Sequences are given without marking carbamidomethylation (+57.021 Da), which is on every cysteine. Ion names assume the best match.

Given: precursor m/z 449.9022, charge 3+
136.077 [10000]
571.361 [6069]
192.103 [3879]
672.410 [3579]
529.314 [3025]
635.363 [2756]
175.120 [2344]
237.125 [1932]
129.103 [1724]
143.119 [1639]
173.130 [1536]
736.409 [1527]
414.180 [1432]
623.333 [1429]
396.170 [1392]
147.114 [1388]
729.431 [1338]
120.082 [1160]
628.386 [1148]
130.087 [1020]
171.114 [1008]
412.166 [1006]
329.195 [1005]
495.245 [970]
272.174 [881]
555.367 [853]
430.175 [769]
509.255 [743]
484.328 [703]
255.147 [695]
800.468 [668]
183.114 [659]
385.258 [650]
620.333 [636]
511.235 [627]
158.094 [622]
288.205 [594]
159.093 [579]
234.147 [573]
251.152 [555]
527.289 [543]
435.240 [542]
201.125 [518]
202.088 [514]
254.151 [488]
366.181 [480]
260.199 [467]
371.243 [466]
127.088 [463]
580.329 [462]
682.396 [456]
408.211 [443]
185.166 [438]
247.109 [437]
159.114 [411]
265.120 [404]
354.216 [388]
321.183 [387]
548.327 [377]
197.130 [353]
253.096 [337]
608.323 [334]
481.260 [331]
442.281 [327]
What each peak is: 147.114: y1, 234.147: y2, 321.183: y3, 408.211: y4, 495.245: y5, 414.180: b3, 129.103: y1-18, 130.087: y1-17, 527.289: y10-18^2, 396.170: b3-18, 509.255: b4-18, 608.323: b5-18, 120.082: immonium F
What it could be:
1. EFHIVQVSSSSK (very likely, 90%)
Chemical formula: C59H94N16O20; Protein match: Trafficking protein particle complex subunit 8 (TRAPPC8, Q9Y2L5); Residues: 1119-1130; Order not shown by the fragments: E1-H3, I4-V7

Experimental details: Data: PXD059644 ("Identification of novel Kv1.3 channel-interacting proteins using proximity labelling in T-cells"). Species sampled: Homo sapiens. Sample details: strain: Jurkat clone E6-1; material: cells; medium: RPMI-1640 with 10% FBS. Protein cleavage by trypsin. MS instrument: Q Exactive. Peaks come from MaxQuant's processed lists, in which most multiply charged fragments are given as 1+.